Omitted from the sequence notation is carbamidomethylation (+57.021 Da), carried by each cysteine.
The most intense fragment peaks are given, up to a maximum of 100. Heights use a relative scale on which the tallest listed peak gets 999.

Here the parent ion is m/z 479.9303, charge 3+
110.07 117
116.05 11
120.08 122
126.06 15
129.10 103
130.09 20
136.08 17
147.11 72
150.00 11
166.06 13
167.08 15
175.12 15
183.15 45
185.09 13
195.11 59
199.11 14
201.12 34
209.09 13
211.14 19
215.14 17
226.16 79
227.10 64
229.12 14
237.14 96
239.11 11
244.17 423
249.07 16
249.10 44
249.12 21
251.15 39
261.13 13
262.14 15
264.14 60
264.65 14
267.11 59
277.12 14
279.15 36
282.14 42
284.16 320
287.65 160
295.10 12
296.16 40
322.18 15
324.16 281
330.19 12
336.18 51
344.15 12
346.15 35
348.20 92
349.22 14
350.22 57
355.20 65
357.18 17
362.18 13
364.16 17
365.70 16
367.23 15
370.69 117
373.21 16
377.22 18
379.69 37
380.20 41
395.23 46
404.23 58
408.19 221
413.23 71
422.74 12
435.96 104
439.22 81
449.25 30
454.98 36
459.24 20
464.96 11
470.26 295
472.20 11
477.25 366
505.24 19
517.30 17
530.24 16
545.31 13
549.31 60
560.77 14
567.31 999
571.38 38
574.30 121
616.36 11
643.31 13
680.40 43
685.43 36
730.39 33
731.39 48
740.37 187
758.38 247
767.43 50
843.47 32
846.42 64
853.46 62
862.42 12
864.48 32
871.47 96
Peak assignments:
  147.11 y1 +K
  244.17 y2 +P
  373.21 y3 +E
  470.26 y4 +P
  567.31 y5 +P
  284.16 y5++
  680.40 y6 +L
  767.43 y7 +S
  864.48 y8 +P
  211.14 b2 +PI
  348.20 b3 +H
  477.25 b4 +E
  574.30 b5 +P
  287.65 b5++
  336.18 b6++ +P
  758.38 b7 +S
  379.69 b7++
  871.47 b8 +L
  129.10 y1-H2O
  130.09 y1-NH3
  226.16 y2-H2O
  355.20 y3-H2O
  549.31 y5-H2O
  330.19 b3-H2O
  459.24 b4-H2O
  740.37 b7-H2O
  370.69 b7-H2O++
  853.46 b8-H2O
  183.15 a2
  449.25 a4
  730.39 a7
  843.47 a8
  167.08 PS-H2O internal
  185.09 PS internal
  195.11 PP internal
  199.11 EP-CO internal
  201.12 SL internal
  209.09 EP-H2O internal
  227.10 EP internal
  239.11 HE-CO internal
  249.10 HE-H2O internal
  251.15 IH internal
  264.14 PPS-H2O internal
  267.11 HE internal
  282.14 PPS internal
  324.16 EPP internal
  346.15 HEP-H2O internal
  362.18 IHE-H2O internal
  364.16 HEP internal
  380.20 IHE internal
  395.23 PPSL internal
  110.07 immonium H
Rank 1: PIHEPPSLPPEPK
Confidence: confident, 99%
Competing matches: none
Share of listed intensity explained: 77%
Cleavages seen: 11 of 12
Source protein: Bromodomain-containing protein 4 (BRD4, O60885)
Measured neutral mass: 1436.769 Da
Order not shown by the fragments: P1-I2

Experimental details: The sample was taken from Homo sapiens. Fragmented by HCD.